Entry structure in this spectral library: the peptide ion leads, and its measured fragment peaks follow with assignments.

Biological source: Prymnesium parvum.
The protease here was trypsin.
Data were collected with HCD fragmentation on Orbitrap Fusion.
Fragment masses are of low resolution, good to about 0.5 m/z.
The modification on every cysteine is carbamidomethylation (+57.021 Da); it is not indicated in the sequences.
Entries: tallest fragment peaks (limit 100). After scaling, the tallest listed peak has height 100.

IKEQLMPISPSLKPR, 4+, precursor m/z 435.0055
135.97 : 6 | 147.09 : 26 | 157.09 : 20 (y1-H2O) | 158.03 : 7 | 167.14 : 8 | 169.15 : 7 |
173.12 : 6 | 175.04 : 27 (y1) | 176.11 : 19 | 183.13 : 100 | 184.11 : 9 | 185.13 : 14 |
197.19 : 8 | 199.18 : 9 | 200.07 : 10 | 201.14 : 10 | 211.13 : 31 | 211.48 : 6 |
212.10 : 7 | 217.11 : 20 | 218.18 : 23 | 221.16 : 18 | 227.09 : 6 | 231.11 : 29 |
235.09 : 15 | 240.13 : 12 | 242.28 : 13 | 245.04 : 13 | 249.16 : 16 | 251.25 : 6 |
255.20 : 9 | 257.84 : 9 | 261.20 : 6 | 261.87 : 9 | 263.16 : 24 | 268.08 : 7 |
269.17 : 7 | 270.12 : 7 | 272.15 : 32 (y2) | 277.23 : 11 | 280.12 : 7 | 283.96 : 6 |
292.65 : 6 | 293.23 : 8 | 296.12 : 7 | 298.15 : 33 | 298.49 : 6 | 310.04 : 6 |
311.73 : 7 | 325.27 : 6 | 330.18 : 11 | 331.24 : 13 | 332.54 : 5 | 349.21 : 21 (y6^2) |
349.80 : 11 | 353.19 : 13 (b3-H2O) | 356.13 : 7 | 371.25 : 18 (b3) | 374.23 : 6 | 375.05 : 6 |
383.62 : 9 | 392.13 : 14 | 392.73 : 37 (y7^2) | 399.22 : 10 | 400.23 : 20 (y3) | 401.27 : 6 (y3 M+1) |
425.23 : 6 | 426.26 : 10 | 478.32 : 12 | 480.18 : 6 | 481.23 : 6 | 482.32 : 10 |
487.25 : 5 | 497.77 : 14 (y9^2) | 498.28 : 6 | 499.31 : 18 (b4) | 505.20 : 11 | 509.37 : 6 |
510.27 : 8 | 513.39 : 14 (y4) | 522.27 : 82 | 527.36 : 20 | 537.27 : 14 | 582.20 : 9 |
584.48 : 8 | 595.26 : 10 | 600.36 : 18 (y5) | 601.08 : 6 | 607.39 : 19 | 612.41 : 24 (b5) |
621.37 : 30 | 696.97 : 5 | 697.41 : 60 (y6) | 698.39 : 17 (y6 M+1) | 722.46 : 43 | 766.47 : 5 (y7-H2O) |
784.47 : 88 (y7) | 785.43 : 23 (y7 M+1) | 897.53 : 16 (y8) | 898.49 : 6 (y8 M+1)
Confidence: near certain